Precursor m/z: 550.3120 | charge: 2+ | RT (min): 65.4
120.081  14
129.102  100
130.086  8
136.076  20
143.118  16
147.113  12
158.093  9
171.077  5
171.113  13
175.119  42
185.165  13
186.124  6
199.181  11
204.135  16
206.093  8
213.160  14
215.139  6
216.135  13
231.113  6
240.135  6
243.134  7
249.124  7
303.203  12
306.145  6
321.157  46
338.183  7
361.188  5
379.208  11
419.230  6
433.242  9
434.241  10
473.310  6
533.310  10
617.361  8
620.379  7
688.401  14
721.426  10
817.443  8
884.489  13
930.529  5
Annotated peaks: 147.113 = y(1)+ +K | 204.135 = y(2)+ +G | 303.203 = y(3)+ +V | 473.310 = y(5)+ +GL | 620.379 = y(6)+ +F | 721.426 = y(7)+ +T | 884.489 = y(8)+ +Y | 216.135 = b(2)+ +SK | 129.102 = y(1)-H2O+ | 130.086 = y(1)-NH3+ | 186.124 = y(2)-H2O+ | 361.188 = b(3)-H2O+ | 306.145 = int TFG | 419.230 = int TFGL | 120.081 = immonium F | 136.076 = immonium Y
Possible peptides: {"SKYTFGLVGK": "firm, 99%"}
Elemental formula: C52H82N12O14; Error: +1.9 ppm; Explained intensity: 47%; Backbone bonds with an ion: 7 of 9; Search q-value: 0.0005; From protein: Probable cytosol aminopeptidase (pepA, Q8RHT8); Species: Fusobacterium nucleatum
Probable co-eluting peptide: AVLEAAISAGAK [z=2] - 171.113 = b(2)+ | 433.242 = y(5)+ | 617.361 = y(7)+ | 688.401 = y(8)+ | 817.443 = y(9)+ | 930.529 = y(10)+

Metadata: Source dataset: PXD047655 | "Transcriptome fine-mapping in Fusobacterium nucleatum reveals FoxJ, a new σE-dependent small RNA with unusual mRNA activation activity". The sample is from Fusobacterium nucleatum subsp. nucleatum ATCC 23726. Sample details: strain: ATCC 23726; material: cells; genome: NZ_CP028109.1. The sample was digested using trypsin. MS/MS on Orbitrap Fusion, fragmentation by HCD.